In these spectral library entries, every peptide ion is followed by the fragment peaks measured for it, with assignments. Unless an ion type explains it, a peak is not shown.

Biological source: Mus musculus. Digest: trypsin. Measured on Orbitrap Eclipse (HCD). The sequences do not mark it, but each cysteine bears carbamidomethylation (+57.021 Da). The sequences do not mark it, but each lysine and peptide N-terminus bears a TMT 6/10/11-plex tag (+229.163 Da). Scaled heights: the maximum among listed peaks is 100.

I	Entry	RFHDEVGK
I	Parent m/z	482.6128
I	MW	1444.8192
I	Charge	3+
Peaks
* 110.071 | 65 (H immonium)
* 193.639 | 12 (b1++)
* 230.170 | 100 (tag ion)
* 253.093 | 11 (int. HD)
* 327.190 | 27 (b3-NH3++)
* 335.703 | 15 (b3++)
* 376.276 | 32 (y1)
* 384.703 | 53 (b4-NH3++)
* 386.272 | 12 (b1)
* 393.217 | 71 (b4++)
* 433.297 | 84 (y2)
* 449.225 | 18 (b5-NH3++)
* 457.738 | 25 (b5++)
* 516.313 | 47 (b2-NH3)
* 532.366 | 34 (y3)
* 661.408 | 25 (y4)
* 768.399 | 17 (b4-NH3)
* 776.435 | 17 (y5)
* 785.425 | 22 (b4)
* 914.468 | 11 (b5)
Reliability: 99%

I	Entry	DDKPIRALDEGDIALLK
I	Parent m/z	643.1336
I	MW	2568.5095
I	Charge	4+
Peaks
* 230.170 | 63 (tag ion)
* 345.197 | 11 (b1)
* 376.276 | 100 (y1)
* 460.224 | 19 (b2)
* 489.359 | 84 (y2)
* 494.961 | 18 (b9+++)
* 595.324 | 91 (b12+++)
* 602.443 | 36 (y3)
* 619.369 | 7 (b7-NH3++)
* 633.020 | 6 (b13+++)
* 673.480 | 24 (y4)
* 741.937 | 20 (b9++)
* 786.564 | 6 (y5)
* 883.971 | 9 (b12-NH3++)
* 892.482 | 82 (b12++)
* 949.025 | 12 (b13++)
* 984.543 | 12 (b14++)
Reliability: 99%